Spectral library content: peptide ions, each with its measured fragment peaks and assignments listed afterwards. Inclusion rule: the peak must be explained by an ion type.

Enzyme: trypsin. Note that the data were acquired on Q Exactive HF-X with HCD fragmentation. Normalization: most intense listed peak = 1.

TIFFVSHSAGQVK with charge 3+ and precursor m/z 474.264
101.07,0.086 immonium Q
110.07,0.066 immonium H
120.08,0.322 immonium F
129.10,0.193 y1-H2O
130.09,0.121 y1-NH3
147.11,0.274 y1
187.15,1.000 a2
215.14,0.180 b2
363.70,0.062 y7 2+
407.22,0.080 y8 2+
456.75,0.085 y9 2+
530.29,0.073 y10 2+
589.34,0.093 y6
603.82,0.121 y11 2+
726.40,0.078 y7
813.43,0.148 y8
912.50,0.089 y9
Probability correct: 0.99

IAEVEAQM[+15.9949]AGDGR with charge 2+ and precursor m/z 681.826
102.06,0.082 immonium E
157.14,0.407 a2
175.12,0.060 y1
185.13,0.914 b2
200.10,0.038 AQ internal
201.09,0.237 AE internal
201.12,0.163 EV-CO internal
211.11,0.072 EV-H2O internal
229.12,0.197 EV internal
232.14,0.402 y2
286.18,0.042 a3
300.16,0.233 AEV internal
314.17,1.000 b3
340.15,0.069 EVE-H2O internal
347.17,0.073 y3
358.16,0.058 EVE internal
375.67,0.037 y7 2+
385.25,0.169 a4
404.19,0.234 y4
411.19,0.128 y8 2+
413.24,0.159 b4
429.21,0.156 AEVE internal
475.23,0.341 y5
475.71,0.032 y9 2+
525.24,0.087 y10 2+
542.29,0.069 b5
558.27,0.089 y6-CH4SO
613.33,0.041 b6
622.27,0.371 y6
625.28,0.034 y12 2+
686.33,0.099 y7-CH4SO
732.32,0.036 y7-H2O
733.30,0.071 y7-NH3
750.33,0.388 y7
757.37,0.215 y8-CH4SO
821.37,0.690 y8
886.41,0.354 y9-CH4SO
932.39,0.079 y9-H2O
950.41,0.935 y9
985.49,0.124 y10-CH4SO
1049.48,0.387 y10
1114.53,0.099 y11-CH4SO
1178.53,0.233 y11
1249.56,0.122 y12
Probability correct: 0.99

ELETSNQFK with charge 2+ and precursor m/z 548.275
101.07,0.098 immonium Q
102.06,0.302 a1
120.08,0.076 immonium F
129.10,0.170 y1-H2O
130.09,0.100 y1-NH3
147.11,0.222 y1
215.14,1.000 a2
225.13,0.272 b2-H2O
243.14,0.181 b2
294.18,0.174 y2
354.17,0.100 y6-NH3 2+
431.20,0.065 TSNQ internal
536.29,0.166 y4
623.32,0.388 y5
724.37,0.573 y6
835.40,0.180 y7-H2O
853.42,0.372 y7
Probability correct: 0.99

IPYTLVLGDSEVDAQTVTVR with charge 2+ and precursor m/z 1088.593
136.08,0.199 immonium Y
175.12,0.353 y1
183.15,0.132 a2
211.15,0.239 b2
215.14,0.165 TL internal
261.13,0.113 PY internal
344.16,0.235 PYT-H2O internal
362.18,0.327 PYT internal
374.21,0.102 b3
457.25,0.275 b4-H2O
475.26,0.552 b4
560.35,0.173 a5
570.34,0.170 b5-H2O
574.33,0.580 PYTLV internal
588.35,0.295 b5
659.42,0.188 a6
669.41,0.180 b6-H2O
687.42,0.704 b6
774.46,0.348 y7
800.50,0.158 b7
889.48,0.201 y8
988.56,0.162 y9
1080.07,0.208 precursor-NH3 2+
1100.59,0.178 y10-NH3
1117.60,0.122 y10
1204.63,0.293 y11
1319.67,0.222 y12
1376.68,1.000 y13
1489.77,0.717 y14
1588.84,0.287 y15
Probability correct: 0.99